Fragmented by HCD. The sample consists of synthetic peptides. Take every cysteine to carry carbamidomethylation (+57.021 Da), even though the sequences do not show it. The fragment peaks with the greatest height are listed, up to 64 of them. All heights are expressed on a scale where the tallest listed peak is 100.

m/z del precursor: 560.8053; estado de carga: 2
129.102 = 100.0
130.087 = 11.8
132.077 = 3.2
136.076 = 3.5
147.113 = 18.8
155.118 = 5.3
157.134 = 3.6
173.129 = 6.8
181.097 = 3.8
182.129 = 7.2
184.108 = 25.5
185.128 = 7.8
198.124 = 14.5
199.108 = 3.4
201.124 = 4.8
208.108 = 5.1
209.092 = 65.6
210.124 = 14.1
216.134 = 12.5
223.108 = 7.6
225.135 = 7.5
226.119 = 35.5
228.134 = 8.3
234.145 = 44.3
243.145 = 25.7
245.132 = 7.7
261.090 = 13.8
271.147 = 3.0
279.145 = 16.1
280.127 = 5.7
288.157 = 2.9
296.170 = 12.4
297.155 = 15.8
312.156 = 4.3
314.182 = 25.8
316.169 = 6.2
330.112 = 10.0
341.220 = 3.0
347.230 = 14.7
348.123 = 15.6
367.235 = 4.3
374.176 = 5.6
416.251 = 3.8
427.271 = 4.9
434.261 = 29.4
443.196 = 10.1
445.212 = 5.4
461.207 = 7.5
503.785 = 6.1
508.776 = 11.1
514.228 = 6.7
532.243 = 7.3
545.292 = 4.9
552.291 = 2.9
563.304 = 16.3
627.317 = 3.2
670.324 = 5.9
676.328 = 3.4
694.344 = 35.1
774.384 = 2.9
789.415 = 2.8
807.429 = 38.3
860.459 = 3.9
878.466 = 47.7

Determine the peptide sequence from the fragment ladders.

Given a precursor m/z of 560.8053 and a charge of 2+, the neutral mass equals 1119.596 Da.

y series, read from the C-terminus, starting from water plus a proton (19.018):
y1 147.113: +128.095 = K
y2 234.145: +87.032 = S
y3 347.230: +113.085 = L/I
y4 434.261: +87.031 = S
y5 563.304: +129.043 = E
y6 694.344: +131.040 = M
y7 807.429: +113.085 = L/I
y8 878.466: +71.037 = A
Mass difference, last y ion to MH+: 242.14 = a gap (could be E + L/I, or K + N, in either order)

The b ions, taken from the N-terminus, build up from a proton (1.007):
b2 243.145: +242.138 = a gap (could be E + L/I, or K + N, in either order)
b3 314.182: +71.037 = A
b4 427.271: +113.089 = L/I
b 774.384: +347.113 = residues left unassigned
Last b ion to MH+ minus water: 328.21 = residues left unassigned

What the steps support is <242.138>ALMESLSK; they leave the rest open. Leu and Ile weigh the same, so both are written L.

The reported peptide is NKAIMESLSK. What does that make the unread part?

The gap of 242.138 is NK, calculated 242.138.
Calculated mass 1119.596 Da; observed 1119.596 Da.

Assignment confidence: very high, 99%
Ions assigned:
ion	m/z
y1	147.113
y2	234.145
y3	347.230
y4	434.261
y5	563.304
y6	694.344
y7	807.429
y8	878.466
y9++	503.785
b2	243.145
b3	314.182
b4	427.271
b7	774.384
y1-H2O	129.102
y1-NH3	130.087
y2-H2O	216.134
y4-H2O	416.251
y5-H2O	545.292
y6-H2O	676.328
y7-H2O	789.415
y8-H2O	860.459
b2-H2O	225.135
b2-NH3	226.119
b3-H2O	296.170
b3-NH3	297.155
b5-NH3++	271.147
b6-NH3	670.324
prec-NH3++	552.291
int. AI-CO	157.134
int. SL-CO	173.129
int. AI	185.128
int. SL	201.124
int. IM	245.132
int. ME	261.090
int. SLS	288.157
int. AIM	316.169
int. MES-H2O	330.112
int. MES	348.123
int. IME	374.176
int. AIME	445.212
int. IMES	461.207